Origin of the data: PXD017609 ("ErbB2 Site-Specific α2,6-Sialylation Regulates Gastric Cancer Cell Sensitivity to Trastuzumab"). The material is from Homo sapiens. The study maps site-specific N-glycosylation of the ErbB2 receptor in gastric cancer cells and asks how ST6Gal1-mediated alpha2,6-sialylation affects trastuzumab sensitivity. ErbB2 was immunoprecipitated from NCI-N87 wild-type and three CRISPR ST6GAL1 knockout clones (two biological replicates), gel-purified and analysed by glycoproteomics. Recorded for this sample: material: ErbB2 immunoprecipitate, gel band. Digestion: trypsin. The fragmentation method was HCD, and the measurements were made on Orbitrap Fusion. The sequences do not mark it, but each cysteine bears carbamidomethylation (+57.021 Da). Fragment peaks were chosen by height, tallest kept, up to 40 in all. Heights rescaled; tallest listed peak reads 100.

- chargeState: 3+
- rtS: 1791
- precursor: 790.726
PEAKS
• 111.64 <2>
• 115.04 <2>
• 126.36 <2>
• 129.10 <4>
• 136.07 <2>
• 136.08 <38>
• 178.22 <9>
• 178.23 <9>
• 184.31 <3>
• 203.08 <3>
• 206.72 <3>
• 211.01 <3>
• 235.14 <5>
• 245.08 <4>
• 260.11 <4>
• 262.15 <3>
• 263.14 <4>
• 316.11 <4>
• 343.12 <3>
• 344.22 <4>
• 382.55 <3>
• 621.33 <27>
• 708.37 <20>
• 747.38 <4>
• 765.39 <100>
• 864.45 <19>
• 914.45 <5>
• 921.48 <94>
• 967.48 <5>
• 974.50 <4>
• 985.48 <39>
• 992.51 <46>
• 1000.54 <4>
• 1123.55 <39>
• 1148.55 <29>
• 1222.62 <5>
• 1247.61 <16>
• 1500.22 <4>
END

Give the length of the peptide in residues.
Peptide length = 22 residues.

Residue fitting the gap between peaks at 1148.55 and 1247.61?
The match is valine (V): gap 99.06, residue mass 99.07.

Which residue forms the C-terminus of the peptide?
Arginine (R)

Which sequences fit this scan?
AN(deam)KEILDEAYVMAGVGSPYVSR
Match confidence: 90%

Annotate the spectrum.
* 765.39 = y7
* 921.48 = y9
* 992.51 = y10
* 1123.55 = y11
* 985.48 = b9
* 136.08 = imm(Y)
* 1148.55 = b10
* 621.33 = y5
* 708.37 = y6
* 864.45 = y8
* 1247.61 = b11
* 235.14 = internal YV-CO
* 914.45 = b8
* 967.48 = b9-H2O
* 1222.62 = y12
* 260.11 = internal MAG
* 263.14 = internal YV
* 974.50 = y10-H2O
* 316.11 = internal DEA
* 747.38 = y7-H2O
* 245.08 = internal DE
* 203.08 = internal MA
* 262.15 = y2

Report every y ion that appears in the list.
y2, y5, y6, y7, y8, y9, y10, y11 and y12.

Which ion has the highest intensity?
The peak at m/z 765.39 comes from y7, that is, the last 7 residues (GSPYVSR), charge 1+.

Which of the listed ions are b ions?
b8, b9, b10 and b11.

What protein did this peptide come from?
Receptor tyrosine-protein kinase erbB-2 (ERBB2, P04626), residues 763 to 784.